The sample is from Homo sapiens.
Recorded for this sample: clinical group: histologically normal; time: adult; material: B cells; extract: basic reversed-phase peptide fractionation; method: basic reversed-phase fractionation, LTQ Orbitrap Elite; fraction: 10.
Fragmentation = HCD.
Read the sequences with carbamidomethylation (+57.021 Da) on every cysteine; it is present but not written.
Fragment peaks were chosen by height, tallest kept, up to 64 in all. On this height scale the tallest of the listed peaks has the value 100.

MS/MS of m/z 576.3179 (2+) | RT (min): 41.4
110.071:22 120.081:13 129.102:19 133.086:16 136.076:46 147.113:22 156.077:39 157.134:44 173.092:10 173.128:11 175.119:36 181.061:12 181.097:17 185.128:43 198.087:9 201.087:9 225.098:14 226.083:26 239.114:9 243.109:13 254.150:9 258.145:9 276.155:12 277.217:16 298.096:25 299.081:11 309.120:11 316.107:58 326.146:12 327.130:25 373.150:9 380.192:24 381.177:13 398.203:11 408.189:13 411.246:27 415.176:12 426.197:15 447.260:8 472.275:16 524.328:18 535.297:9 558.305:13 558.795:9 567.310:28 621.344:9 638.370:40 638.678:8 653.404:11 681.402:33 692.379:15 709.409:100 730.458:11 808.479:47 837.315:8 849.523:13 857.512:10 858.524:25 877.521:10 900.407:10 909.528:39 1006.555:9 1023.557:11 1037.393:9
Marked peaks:
y1 +R	175.119
y3 +HV	411.246
y4 +L	524.328
y5 +N	638.370
y6 +A	709.409
y7 +V	808.479
y8 +T	909.528
y9 +N	1023.557
b2 +QN	243.109
y5-NH3	621.344
y6-NH3	692.379
b2-H2O	225.098
b2-NH3	226.083
b3-H2O	326.146
b3-NH3	327.130
b4-NH3	426.197
precursor-H2O 2+	567.310
imm H	110.071
Assignment: QNTVANLHVR (confidence 99%)
Explained intensity: 39% | From protein: Secretory carrier-associated membrane protein 2 (SCAMP2, O15127) | Observed mass: 1150.621 Da | Residues the ladder does not order: H8-V9